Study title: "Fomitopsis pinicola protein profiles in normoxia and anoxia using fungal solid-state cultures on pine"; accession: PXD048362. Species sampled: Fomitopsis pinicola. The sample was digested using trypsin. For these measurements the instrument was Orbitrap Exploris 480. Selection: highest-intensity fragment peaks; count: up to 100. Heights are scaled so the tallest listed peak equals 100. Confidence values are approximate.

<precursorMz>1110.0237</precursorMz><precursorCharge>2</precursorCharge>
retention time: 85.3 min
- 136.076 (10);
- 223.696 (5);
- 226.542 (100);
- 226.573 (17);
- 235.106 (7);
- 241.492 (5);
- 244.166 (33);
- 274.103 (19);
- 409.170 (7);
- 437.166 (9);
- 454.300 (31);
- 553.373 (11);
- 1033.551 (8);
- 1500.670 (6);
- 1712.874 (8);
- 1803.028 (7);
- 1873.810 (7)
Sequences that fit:
1. SDAYASSFDLESETYVPLPK, fairly confident, 90%
Modified residues: none
Chemical formula: C100H147N21O36
Mass error: +0.5 ppm
Matched intensity: 46%
Backbone bonds with an ion: 6 of 19
Precursor neutral mass: 2218.033 Da
Order not shown by the fragments: S1-A3, A5-E11, S12-Y15, P17-L18, P19-K20
Fragment ions: 244.166 y2, 454.300 y4, 553.373 y5, 1033.551 y9, 274.103 b3, 437.166 b4, 409.170 a4, 235.106 int AY, 136.076 immonium Y